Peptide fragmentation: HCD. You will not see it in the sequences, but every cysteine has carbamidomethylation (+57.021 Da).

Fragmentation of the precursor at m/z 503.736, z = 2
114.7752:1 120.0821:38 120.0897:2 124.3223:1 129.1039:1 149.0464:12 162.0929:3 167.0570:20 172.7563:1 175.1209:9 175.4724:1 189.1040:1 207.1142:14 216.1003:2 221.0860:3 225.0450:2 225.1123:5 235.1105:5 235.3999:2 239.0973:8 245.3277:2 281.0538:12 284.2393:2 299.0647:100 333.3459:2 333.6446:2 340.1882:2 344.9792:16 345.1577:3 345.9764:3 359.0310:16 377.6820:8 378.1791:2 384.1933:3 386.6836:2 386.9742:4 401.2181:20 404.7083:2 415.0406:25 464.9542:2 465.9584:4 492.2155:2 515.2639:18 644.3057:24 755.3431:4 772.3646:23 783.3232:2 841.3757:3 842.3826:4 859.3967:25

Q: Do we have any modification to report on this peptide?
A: No, nothing to report.

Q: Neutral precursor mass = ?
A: The m/z less the proton mass (1.00728), all multiplied by 2, is 1005.457 Da.

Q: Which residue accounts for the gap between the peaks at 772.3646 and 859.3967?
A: The residue mass of serine (S) is 87.0320, which matches the gap of 87.0321.

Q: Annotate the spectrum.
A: y1 +R 175.1209 | y3 +PE 401.2181 | y4 +N 515.2639 | y5 +E 644.3057 | y6 +Q 772.3646 | y6++ 386.6836 | y7 +S 859.3967 | b2 +FS 235.1105 | b4 +QE 492.2155 | y3-NH3 384.1933 | y6-NH3 755.3431 | y6-H2O++ 377.6820 | y6-NH3++ 378.1791 | y7-H2O 841.3757 | y7-NH3 842.3826 | b3-H2O 345.1577 | a2 207.1142 | int(SQ) 216.1003 | immonium F 120.0821

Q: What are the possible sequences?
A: FSQENPER
Chance of being right: 0.99

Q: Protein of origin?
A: Lysophosphatidic acid receptor 3 (LPAR3, Q9UBY5), residues 311 to 318.

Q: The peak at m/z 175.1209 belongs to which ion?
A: The ion y1 gives the peak at m/z 175.1209; it corresponds to the last residue (R), charge 1+.